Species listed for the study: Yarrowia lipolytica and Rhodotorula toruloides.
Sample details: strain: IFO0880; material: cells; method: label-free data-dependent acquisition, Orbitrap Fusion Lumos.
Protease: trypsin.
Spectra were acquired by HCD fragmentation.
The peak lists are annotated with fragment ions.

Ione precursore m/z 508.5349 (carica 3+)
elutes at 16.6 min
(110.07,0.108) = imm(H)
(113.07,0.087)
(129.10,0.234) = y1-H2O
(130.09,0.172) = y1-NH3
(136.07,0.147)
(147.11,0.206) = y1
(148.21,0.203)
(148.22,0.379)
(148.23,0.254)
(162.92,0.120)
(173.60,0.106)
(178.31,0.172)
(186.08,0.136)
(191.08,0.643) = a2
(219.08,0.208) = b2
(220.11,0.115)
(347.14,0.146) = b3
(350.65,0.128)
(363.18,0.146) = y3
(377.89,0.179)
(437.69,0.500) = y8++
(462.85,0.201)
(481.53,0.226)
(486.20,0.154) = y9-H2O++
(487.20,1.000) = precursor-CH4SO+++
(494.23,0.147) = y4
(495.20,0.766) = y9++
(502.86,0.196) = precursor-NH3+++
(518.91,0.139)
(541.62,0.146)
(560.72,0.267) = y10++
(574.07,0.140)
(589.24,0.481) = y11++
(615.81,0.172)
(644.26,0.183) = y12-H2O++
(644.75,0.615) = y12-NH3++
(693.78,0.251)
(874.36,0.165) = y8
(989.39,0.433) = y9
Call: M[Oxidation]AQGMN[Deamidated]GGHEMSEK
Posterior probability: 0.99
Also possible: n/a
Modified residues: oxidation on M1 and deamidation on N6
Precursor error: -1.4 ppm
Matched intensity: 67%
Bonds covered: 8 of 13
Source protein: Ammonium transporter (FGENESH: predicted gene_4.115, A0A0K3CC54)
Species: Rhodotorula toruloides
Order taken from the database: M1-A2, G7-E10, S12-E13